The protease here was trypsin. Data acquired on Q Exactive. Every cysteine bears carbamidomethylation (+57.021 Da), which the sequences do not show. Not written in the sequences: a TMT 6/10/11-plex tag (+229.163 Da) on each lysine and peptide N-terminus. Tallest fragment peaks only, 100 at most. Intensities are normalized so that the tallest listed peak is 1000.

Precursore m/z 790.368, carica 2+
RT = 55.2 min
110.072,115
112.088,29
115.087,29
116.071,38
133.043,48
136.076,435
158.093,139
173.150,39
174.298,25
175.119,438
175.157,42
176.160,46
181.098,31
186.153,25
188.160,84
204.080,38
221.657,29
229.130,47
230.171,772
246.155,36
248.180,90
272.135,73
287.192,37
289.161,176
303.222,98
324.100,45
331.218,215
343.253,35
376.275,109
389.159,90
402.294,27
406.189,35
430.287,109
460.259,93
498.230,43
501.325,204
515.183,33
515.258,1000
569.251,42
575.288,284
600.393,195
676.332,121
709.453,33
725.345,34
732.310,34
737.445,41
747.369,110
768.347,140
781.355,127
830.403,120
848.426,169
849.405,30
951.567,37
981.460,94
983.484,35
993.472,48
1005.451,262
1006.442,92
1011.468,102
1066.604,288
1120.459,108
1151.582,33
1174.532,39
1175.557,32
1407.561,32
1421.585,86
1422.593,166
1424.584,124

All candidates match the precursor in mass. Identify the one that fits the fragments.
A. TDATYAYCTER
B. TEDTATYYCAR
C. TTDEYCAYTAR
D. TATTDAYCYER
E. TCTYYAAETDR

TEDTATYYCAR, candidate B.

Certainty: confident
Identified fragments: 112.088 [R-NH3 immonium], 133.043 [C(cam) immonium], 136.076 [Y immonium], 158.093 [y1-NH3], 175.119 [y1], 229.130 [y2-NH3], 230.171 [whole tag], 246.155 [y2], 303.222 [a1], 331.218 [b1], 389.159 [y3-NH3], 406.189 [y3], 460.259 [b2], 569.251 [y4], 575.288 [b3], 676.332 [b4], 732.310 [y5], 747.369 [b5], 781.355 [prec-H2O++], 830.403 [b6-H2O], 848.426 [b6], 983.484 [a7], 993.472 [b7-H2O], 1005.451 [y8], 1011.468 [b7], 1120.459 [y9], 1174.532 [b8]